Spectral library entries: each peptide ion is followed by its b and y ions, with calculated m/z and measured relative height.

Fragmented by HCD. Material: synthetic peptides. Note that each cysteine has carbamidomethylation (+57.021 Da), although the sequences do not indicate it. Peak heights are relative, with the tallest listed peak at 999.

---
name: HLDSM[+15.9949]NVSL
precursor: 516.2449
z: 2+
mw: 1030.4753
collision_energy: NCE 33
peakList:
- {mz: 110.0706, intensity: 213, assignment: "immonium H"}
- {mz: 132.1019, intensity: 675, assignment: "y1"}
- {mz: 219.1339, intensity: 889, assignment: "y2"}
- {mz: 251.1503, intensity: 220, assignment: "b2"}
- {mz: 300.6259, intensity: 103, assignment: "b5++"}
- {mz: 357.6474, intensity: 212, assignment: "b6++"}
- {mz: 366.1772, intensity: 130, assignment: "b3"}
- {mz: 407.1816, intensity: 84, assignment: "b7++"}
- {mz: 450.6976, intensity: 69, assignment: "b8++"}
- {mz: 453.2092, intensity: 187, assignment: "b4"}
- {mz: 600.2446, intensity: 545, assignment: "b5"}
- {mz: 714.2875, intensity: 999, assignment: "b6"}
- {mz: 813.3560, intensity: 642, assignment: "b7"}
- {mz: 900.3880, intensity: 199, assignment: "b8"}

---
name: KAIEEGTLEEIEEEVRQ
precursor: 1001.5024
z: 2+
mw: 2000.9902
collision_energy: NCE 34
peakList:
- {mz: 147.0764, intensity: 999, assignment: "y1"}
- {mz: 200.1394, intensity: 428, assignment: "b2"}
- {mz: 303.1775, intensity: 282, assignment: "y2"}
- {mz: 313.2234, intensity: 461, assignment: "b3"}
- {mz: 402.2459, intensity: 661, assignment: "y3"}
- {mz: 442.2660, intensity: 248, assignment: "b4"}
- {mz: 531.2885, intensity: 254, assignment: "y4"}
- {mz: 571.3086, intensity: 281, assignment: "b5"}
- {mz: 660.3311, intensity: 402, assignment: "y5"}
- {mz: 729.3777, intensity: 230, assignment: "b7"}
- {mz: 789.3737, intensity: 635, assignment: "y6"}
- {mz: 842.4618, intensity: 168, assignment: "b8"}
- {mz: 902.4578, intensity: 804, assignment: "y7"}
- {mz: 1031.5004, intensity: 625, assignment: "y8"}
- {mz: 1100.5470, intensity: 167, assignment: "b10"}
- {mz: 1160.5430, intensity: 750, assignment: "y9"}
- {mz: 1273.6271, intensity: 479, assignment: "y10"}
- {mz: 1374.6747, intensity: 165, assignment: "y11"}
- {mz: 1431.6962, intensity: 538, assignment: "y12"}

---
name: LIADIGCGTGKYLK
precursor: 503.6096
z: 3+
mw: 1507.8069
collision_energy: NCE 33
peakList:
- {mz: 147.1128, intensity: 594, assignment: "y1"}
- {mz: 227.1754, intensity: 590, assignment: "b2"}
- {mz: 260.1969, intensity: 204, assignment: "y2"}
- {mz: 355.2158, intensity: 133, assignment: "y6++"}
- {mz: 413.2395, intensity: 63, assignment: "b4"}
- {mz: 423.2602, intensity: 117, assignment: "y3"}
- {mz: 463.7419, intensity: 254, assignment: "y8++"}
- {mz: 492.2526, intensity: 608, assignment: "y9++"}
- {mz: 548.7946, intensity: 906, assignment: "y10++"}
- {mz: 606.3081, intensity: 360, assignment: "y11++"}
- {mz: 608.3766, intensity: 201, assignment: "y5"}
- {mz: 641.8267, intensity: 999, assignment: "y12++"}
- {mz: 698.3687, intensity: 229, assignment: "y13++"}
- {mz: 709.4243, intensity: 80, assignment: "y6"}
- {mz: 743.3756, intensity: 82, assignment: "b7"}
- {mz: 766.4457, intensity: 468, assignment: "y7"}
- {mz: 800.3971, intensity: 72, assignment: "b8"}
- {mz: 926.4764, intensity: 241, assignment: "y8"}
- {mz: 983.4979, intensity: 976, assignment: "y9"}
- {mz: 1096.5819, intensity: 88, assignment: "y10"}

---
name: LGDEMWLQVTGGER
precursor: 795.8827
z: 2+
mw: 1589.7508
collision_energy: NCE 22
peakList:
- {mz: 175.1190, intensity: 104, assignment: "y1"}
- {mz: 286.1397, intensity: 69, assignment: "b3"}
- {mz: 304.1616, intensity: 20, assignment: "y2"}
- {mz: 361.1830, intensity: 124, assignment: "y3"}
- {mz: 415.1823, intensity: 157, assignment: "b4"}
- {mz: 418.2045, intensity: 441, assignment: "y4"}
- {mz: 519.2521, intensity: 659, assignment: "y5"}
- {mz: 546.2228, intensity: 329, assignment: "b5"}
- {mz: 618.3206, intensity: 525, assignment: "y6"}
- {mz: 653.3165, intensity: 26, assignment: "y11++"}
- {mz: 710.8299, intensity: 32, assignment: "y12++"}
- {mz: 732.3021, intensity: 470, assignment: "b6"}
- {mz: 739.3406, intensity: 28, assignment: "y13++"}
- {mz: 746.3792, intensity: 984, assignment: "y7"}
- {mz: 845.3862, intensity: 444, assignment: "b7"}
- {mz: 859.4632, intensity: 999, assignment: "y8"}
- {mz: 973.4448, intensity: 252, assignment: "b8"}
- {mz: 1045.5425, intensity: 919, assignment: "y9"}
- {mz: 1072.5132, intensity: 350, assignment: "b9"}
- {mz: 1173.5609, intensity: 159, assignment: "b10"}
- {mz: 1176.5830, intensity: 243, assignment: "y10"}
- {mz: 1230.5823, intensity: 26, assignment: "b11"}
- {mz: 1305.6256, intensity: 36, assignment: "y11"}

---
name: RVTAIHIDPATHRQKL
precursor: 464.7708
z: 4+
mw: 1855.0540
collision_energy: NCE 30
peakList:
- {mz: 132.1019, intensity: 86, assignment: "y1"}
- {mz: 256.1768, intensity: 7, assignment: "b2"}
- {mz: 260.1969, intensity: 29, assignment: "y2"}
- {mz: 335.1943, intensity: 7, assignment: "b9+++"}
- {mz: 339.7059, intensity: 499, assignment: "b6++"}
- {mz: 341.2114, intensity: 56, assignment: "y5++"}
- {mz: 357.2245, intensity: 16, assignment: "b3"}
- {mz: 388.2554, intensity: 9, assignment: "y3"}
- {mz: 391.7352, intensity: 63, assignment: "y6++"}
- {mz: 396.2480, intensity: 66, assignment: "b7++"}
- {mz: 427.2538, intensity: 41, assignment: "y7++"}
- {mz: 428.2616, intensity: 276, assignment: "b4"}
- {mz: 438.2422, intensity: 8, assignment: "b12+++"}
- {mz: 439.2458, intensity: 264, assignment: "y11+++"}
- {mz: 453.7614, intensity: 999, assignment: "b8++"}
- {mz: 475.7802, intensity: 855, assignment: "y8++"}
- {mz: 476.9405, intensity: 23, assignment: "y12+++"}
- {mz: 490.2759, intensity: 25, assignment: "b13+++"}
- {mz: 502.2878, intensity: 69, assignment: "b9++"}
- {mz: 532.9621, intensity: 30, assignment: "b14+++"}
- {mz: 533.2936, intensity: 225, assignment: "y9++"}
- {mz: 534.3021, intensity: 42, assignment: "y14+++"}
- {mz: 537.8063, intensity: 83, assignment: "b10++"}
- {mz: 541.3456, intensity: 689, assignment: "b5"}
- {mz: 544.3566, intensity: 68, assignment: "y4"}
- {mz: 567.3250, intensity: 11, assignment: "y15+++"}
- {mz: 575.6604, intensity: 103, assignment: "b15+++"}
- {mz: 588.3302, intensity: 20, assignment: "b11++"}
- {mz: 589.8356, intensity: 258, assignment: "y10++"}
- {mz: 658.3651, intensity: 118, assignment: "y11++"}
- {mz: 678.4045, intensity: 84, assignment: "b6"}
- {mz: 681.4155, intensity: 84, assignment: "y5"}
- {mz: 750.4257, intensity: 8, assignment: "y13++"}
- {mz: 782.4631, intensity: 59, assignment: "y6"}
- {mz: 791.4886, intensity: 14, assignment: "b7"}
- {mz: 853.5002, intensity: 20, assignment: "y7"}
- {mz: 906.5156, intensity: 32, assignment: "b8"}
- {mz: 950.5530, intensity: 48, assignment: "y8"}
- {mz: 1065.5800, intensity: 23, assignment: "y9"}

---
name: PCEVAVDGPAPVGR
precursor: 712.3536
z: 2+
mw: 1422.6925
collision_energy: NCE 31
peakList:
- {mz: 175.1190, intensity: 83, assignment: "y1"}
- {mz: 232.1404, intensity: 97, assignment: "y2"}
- {mz: 258.0907, intensity: 586, assignment: "b2"}
- {mz: 387.1333, intensity: 775, assignment: "b3"}
- {mz: 428.2616, intensity: 192, assignment: "y4"}
- {mz: 486.2017, intensity: 452, assignment: "b4"}
- {mz: 557.2388, intensity: 291, assignment: "b5"}
- {mz: 596.3515, intensity: 140, assignment: "y6"}
- {mz: 653.3729, intensity: 999, assignment: "y7"}
- {mz: 656.3073, intensity: 102, assignment: "b6"}
- {mz: 768.3999, intensity: 568, assignment: "y8"}
- {mz: 771.3342, intensity: 91, assignment: "b7"}
- {mz: 867.4683, intensity: 396, assignment: "y9"}
- {mz: 938.5054, intensity: 649, assignment: "y10"}
- {mz: 1037.5739, intensity: 254, assignment: "y11"}
- {mz: 1166.6165, intensity: 304, assignment: "y12"}
- {mz: 1326.6471, intensity: 90, assignment: "y13"}

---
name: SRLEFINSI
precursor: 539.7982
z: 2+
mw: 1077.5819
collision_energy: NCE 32
peakList:
- {mz: 132.1019, intensity: 251, assignment: "y1"}
- {mz: 219.1339, intensity: 427, assignment: "y2"}
- {mz: 243.6372, intensity: 9, assignment: "b4++"}
- {mz: 244.1404, intensity: 56, assignment: "b2"}
- {mz: 317.1714, intensity: 11, assignment: "b5++"}
- {mz: 333.1768, intensity: 41, assignment: "y3"}
- {mz: 357.2245, intensity: 22, assignment: "b3"}
- {mz: 373.7134, intensity: 18, assignment: "b6++"}
- {mz: 430.7349, intensity: 19, assignment: "b7++"}
- {mz: 474.2509, intensity: 72, assignment: "b8++"}
- {mz: 486.2671, intensity: 372, assignment: "b4"}
- {mz: 633.3355, intensity: 999, assignment: "b5"}
- {mz: 746.4196, intensity: 829, assignment: "b6"}
- {mz: 860.4625, intensity: 773, assignment: "b7"}
- {mz: 947.4945, intensity: 222, assignment: "b8"}

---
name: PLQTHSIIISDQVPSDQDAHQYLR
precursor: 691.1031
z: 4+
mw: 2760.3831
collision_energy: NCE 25
peakList:
- {mz: 175.1190, intensity: 13, assignment: "y1"}
- {mz: 211.1441, intensity: 12, assignment: "b2"}
- {mz: 288.2030, intensity: 6, assignment: "y2"}
- {mz: 289.1583, intensity: 4, assignment: "b5++"}
- {mz: 332.6743, intensity: 21, assignment: "b6++"}
- {mz: 339.2027, intensity: 9, assignment: "b3"}
- {mz: 389.2163, intensity: 66, assignment: "b7++"}
- {mz: 394.2141, intensity: 9, assignment: "y6++"}
- {mz: 440.2504, intensity: 3, assignment: "b4"}
- {mz: 443.8776, intensity: 127, assignment: "y11+++"}
- {mz: 445.7584, intensity: 130, assignment: "b8++"}
- {mz: 451.2664, intensity: 11, assignment: "y3"}
- {mz: 476.9004, intensity: 13, assignment: "y12+++"}
- {mz: 502.3004, intensity: 49, assignment: "b9++"}
- {mz: 515.7569, intensity: 7, assignment: "y8++"}
- {mz: 545.8164, intensity: 34, assignment: "b10++"}
- {mz: 573.2703, intensity: 12, assignment: "y9++"}
- {mz: 577.3093, intensity: 10, assignment: "b5"}
- {mz: 579.3250, intensity: 14, assignment: "y4"}
- {mz: 586.9396, intensity: 4, assignment: "y15+++"}
- {mz: 603.3299, intensity: 66, assignment: "b11++"}
- {mz: 616.7864, intensity: 33, assignment: "y10++"}
- {mz: 624.6343, intensity: 15, assignment: "y16+++"}
- {mz: 662.3290, intensity: 5, assignment: "y17+++"}
- {mz: 664.3413, intensity: 17, assignment: "b6"}
- {mz: 665.3127, intensity: 999, assignment: "y11++"}
- {mz: 667.3591, intensity: 175, assignment: "b12++"}
- {mz: 714.8469, intensity: 105, assignment: "y12++"}
- {mz: 716.3839, intensity: 15, assignment: "y5"}
- {mz: 716.8934, intensity: 73, assignment: "b13++"}
- {mz: 774.7206, intensity: 3, assignment: "y20+++"}
- {mz: 777.4254, intensity: 62, assignment: "b7"}
- {mz: 778.8762, intensity: 26, assignment: "y13++"}
- {mz: 787.4210, intensity: 12, assignment: "y6"}
- {mz: 836.3897, intensity: 50, assignment: "y14++"}
- {mz: 851.0894, intensity: 7, assignment: "y22+++"}
- {mz: 879.9057, intensity: 135, assignment: "y15++"}
- {mz: 888.7841, intensity: 4, assignment: "y23+++"}
- {mz: 890.5094, intensity: 111, assignment: "b8"}
- {mz: 902.4479, intensity: 10, assignment: "y7"}
- {mz: 936.4478, intensity: 45, assignment: "y16++"}
- {mz: 992.9898, intensity: 15, assignment: "y17++"}
- {mz: 1003.5935, intensity: 45, assignment: "b9"}
- {mz: 1030.5065, intensity: 7, assignment: "y8"}
- {mz: 1090.6255, intensity: 8, assignment: "b10"}
- {mz: 1205.6525, intensity: 14, assignment: "b11"}
- {mz: 1232.5654, intensity: 3, assignment: "y10"}
- {mz: 1329.6182, intensity: 41, assignment: "y11"}
- {mz: 1333.7111, intensity: 14, assignment: "b12"}
- {mz: 1432.7794, intensity: 16, assignment: "b13"}

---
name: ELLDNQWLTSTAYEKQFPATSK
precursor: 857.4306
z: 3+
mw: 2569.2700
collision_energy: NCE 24
peakList:
- {mz: 147.1128, intensity: 29, assignment: "y1"}
- {mz: 234.1448, intensity: 52, assignment: "y2"}
- {mz: 243.1339, intensity: 541, assignment: "b2"}
- {mz: 335.1925, intensity: 47, assignment: "y3"}
- {mz: 356.2180, intensity: 69, assignment: "b3"}
- {mz: 453.7558, intensity: 33, assignment: "y8++"}
- {mz: 471.2449, intensity: 52, assignment: "b4"}
- {mz: 503.2824, intensity: 175, assignment: "y5"}
- {mz: 518.2771, intensity: 19, assignment: "y9++"}
- {mz: 585.2878, intensity: 43, assignment: "b5"}
- {mz: 599.8088, intensity: 38, assignment: "y10++"}
- {mz: 635.3273, intensity: 55, assignment: "y11++"}
- {mz: 650.3508, intensity: 66, assignment: "y6"}
- {mz: 685.8512, intensity: 70, assignment: "y12++"}
- {mz: 713.3464, intensity: 58, assignment: "b6"}
- {mz: 729.3672, intensity: 204, assignment: "y13++"}
- {mz: 778.4094, intensity: 56, assignment: "y7"}
- {mz: 779.8910, intensity: 654, assignment: "y14++"}
- {mz: 836.4330, intensity: 883, assignment: "y15++"}
- {mz: 899.4258, intensity: 27, assignment: "b7"}
- {mz: 906.5043, intensity: 31, assignment: "y8"}
- {mz: 929.4727, intensity: 999, assignment: "y16++"}
- {mz: 993.5020, intensity: 303, assignment: "y17++"}
- {mz: 1034.5048, intensity: 30, assignment: "b17++"}
- {mz: 1035.5470, intensity: 42, assignment: "y9"}
- {mz: 1050.5234, intensity: 326, assignment: "y18++"}
- {mz: 1108.0370, intensity: 750, assignment: "y19++"}
- {mz: 1164.5790, intensity: 506, assignment: "y20++"}
- {mz: 1198.6102, intensity: 51, assignment: "y10"}
- {mz: 1269.6473, intensity: 39, assignment: "y11"}
- {mz: 1370.6951, intensity: 15, assignment: "y12"}
- {mz: 1457.7271, intensity: 22, assignment: "y13"}
- {mz: 1558.7748, intensity: 45, assignment: "y14"}
- {mz: 1671.8589, intensity: 12, assignment: "y15"}

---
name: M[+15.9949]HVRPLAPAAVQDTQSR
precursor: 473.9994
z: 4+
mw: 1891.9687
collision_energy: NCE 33
peakList:
- {mz: 175.1190, intensity: 258, assignment: "y1"}
- {mz: 262.1510, intensity: 89, assignment: "y2"}
- {mz: 285.1016, intensity: 61, assignment: "b2"}
- {mz: 375.7076, intensity: 31, assignment: "b6++"}
- {mz: 384.1700, intensity: 58, assignment: "b3"}
- {mz: 390.2096, intensity: 110, assignment: "y3"}
- {mz: 411.2262, intensity: 396, assignment: "b7++"}
- {mz: 452.7278, intensity: 23, assignment: "y8++"}
- {mz: 459.7525, intensity: 297, assignment: "b8++"}
- {mz: 488.2463, intensity: 30, assignment: "y9++"}
- {mz: 491.2572, intensity: 328, assignment: "y4"}
- {mz: 495.2711, intensity: 999, assignment: "b9++"}
- {mz: 530.7897, intensity: 471, assignment: "b10++"}
- {mz: 540.2711, intensity: 51, assignment: "b4"}
- {mz: 606.2842, intensity: 595, assignment: "y5"}
- {mz: 734.3428, intensity: 331, assignment: "y6"}
- {mz: 750.4080, intensity: 32, assignment: "b6"}
- {mz: 821.4451, intensity: 399, assignment: "b7"}
- {mz: 833.4112, intensity: 36, assignment: "y7"}
- {mz: 989.5349, intensity: 95, assignment: "b9"}
- {mz: 1060.5720, intensity: 135, assignment: "b10"}

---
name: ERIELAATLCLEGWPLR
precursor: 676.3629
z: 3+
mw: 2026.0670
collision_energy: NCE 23
peakList:
- {mz: 175.1190, intensity: 132, assignment: "y1"}
- {mz: 288.2030, intensity: 56, assignment: "y2"}
- {mz: 385.2558, intensity: 938, assignment: "y3"}
- {mz: 392.2216, intensity: 59, assignment: "b7++"}
- {mz: 435.7452, intensity: 70, assignment: "y7++"}
- {mz: 442.7455, intensity: 221, assignment: "b8++"}
- {mz: 499.2875, intensity: 105, assignment: "b9++"}
- {mz: 515.7606, intensity: 281, assignment: "y8++"}
- {mz: 571.3351, intensity: 367, assignment: "y4"}
- {mz: 579.3028, intensity: 299, assignment: "b10++"}
- {mz: 622.8264, intensity: 58, assignment: "y10++"}
- {mz: 628.3566, intensity: 999, assignment: "y5"}
- {mz: 635.8448, intensity: 109, assignment: "b11++"}
- {mz: 641.3617, intensity: 73, assignment: "b5"}
- {mz: 700.3661, intensity: 149, assignment: "b12++"}
- {mz: 712.3988, intensity: 174, assignment: "b6"}
- {mz: 728.8768, intensity: 85, assignment: "b13++"}
- {mz: 757.3992, intensity: 848, assignment: "y6"}
- {mz: 783.4359, intensity: 346, assignment: "b7"}
- {mz: 821.9165, intensity: 138, assignment: "b14++"}
- {mz: 870.4832, intensity: 504, assignment: "y7"}
- {mz: 884.4836, intensity: 426, assignment: "b8"}
- {mz: 926.9849, intensity: 57, assignment: "b16++"}
- {mz: 997.5677, intensity: 406, assignment: "b9"}
- {mz: 1030.5139, intensity: 549, assignment: "y8"}
- {mz: 1143.5979, intensity: 59, assignment: "y9"}
- {mz: 1157.5983, intensity: 259, assignment: "b10"}
- {mz: 1456.7465, intensity: 109, assignment: "b13"}

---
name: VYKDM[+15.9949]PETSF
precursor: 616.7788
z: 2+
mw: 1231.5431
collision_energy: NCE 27
peakList:
- {mz: 166.0863, intensity: 817, assignment: "y1"}
- {mz: 253.1183, intensity: 999, assignment: "y2"}
- {mz: 263.1390, intensity: 268, assignment: "b2"}
- {mz: 354.1660, intensity: 181, assignment: "y3"}
- {mz: 375.6782, intensity: 7, assignment: "b6++"}
- {mz: 391.2340, intensity: 36, assignment: "b3"}
- {mz: 440.1995, intensity: 145, assignment: "b7++"}
- {mz: 483.2086, intensity: 14, assignment: "y4"}
- {mz: 490.7233, intensity: 152, assignment: "b8++"}
- {mz: 506.2609, intensity: 119, assignment: "b4"}
- {mz: 534.2393, intensity: 107, assignment: "b9++"}
- {mz: 567.2446, intensity: 32, assignment: "y9++"}
- {mz: 580.2613, intensity: 540, assignment: "y5"}
- {mz: 653.2963, intensity: 502, assignment: "b5"}
- {mz: 727.2967, intensity: 36, assignment: "y6"}
- {mz: 750.3491, intensity: 20, assignment: "b6"}
- {mz: 842.3237, intensity: 17, assignment: "y7"}
- {mz: 879.3917, intensity: 268, assignment: "b7"}
- {mz: 970.4186, intensity: 538, assignment: "y8"}
- {mz: 980.4393, intensity: 246, assignment: "b8"}
- {mz: 1067.4714, intensity: 136, assignment: "b9"}
- {mz: 1133.4819, intensity: 255, assignment: "y9"}